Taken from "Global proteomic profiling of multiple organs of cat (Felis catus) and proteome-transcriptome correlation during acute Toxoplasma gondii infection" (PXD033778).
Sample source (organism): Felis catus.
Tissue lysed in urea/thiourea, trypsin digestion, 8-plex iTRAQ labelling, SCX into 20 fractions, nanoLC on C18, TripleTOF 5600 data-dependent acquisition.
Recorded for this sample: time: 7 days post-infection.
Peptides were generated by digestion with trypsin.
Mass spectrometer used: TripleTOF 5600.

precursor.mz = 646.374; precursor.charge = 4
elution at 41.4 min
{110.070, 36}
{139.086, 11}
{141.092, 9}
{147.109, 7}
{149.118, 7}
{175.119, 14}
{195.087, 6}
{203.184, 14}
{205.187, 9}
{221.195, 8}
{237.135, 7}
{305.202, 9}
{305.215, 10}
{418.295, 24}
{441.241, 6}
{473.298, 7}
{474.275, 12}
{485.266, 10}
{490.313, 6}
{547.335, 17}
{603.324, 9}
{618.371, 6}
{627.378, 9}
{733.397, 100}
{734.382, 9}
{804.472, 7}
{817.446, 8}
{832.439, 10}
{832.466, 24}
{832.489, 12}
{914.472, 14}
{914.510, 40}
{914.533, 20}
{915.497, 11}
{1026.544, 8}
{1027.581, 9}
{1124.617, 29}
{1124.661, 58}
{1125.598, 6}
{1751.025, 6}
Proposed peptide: (+304.21)-LEADVHGK(+304.21)PLPTIEWLR
Certainty: secure, 99%
Alternatives: none close
Modified residues: an iTRAQ 8-plex tag on the N-terminus and an iTRAQ 8-plex tag on K8
Chemical formula: C105[13C]14H192N30[15N]2O31
Calculated monoisotopic mass: 2581.4842 Da
Matched intensity: 64%
Cleavages seen: 14 of 16
Residues whose order the peaks leave open: T12-I13, W15-L16
Identified fragments: 733.40: b4, 1124.66: y9, 914.51: y7, 110.07: imm(H), 418.30: b1, 832.47: b5, 547.34: b2, 175.12: y1, 474.28: y3, 485.27: b6++, 1027.58: y8, 603.32: y4, 1026.54: b7, 817.45: y6, 804.47: a5, 237.14: int. VH, 618.37: b3, 195.09: int. HG, 1751.03: y12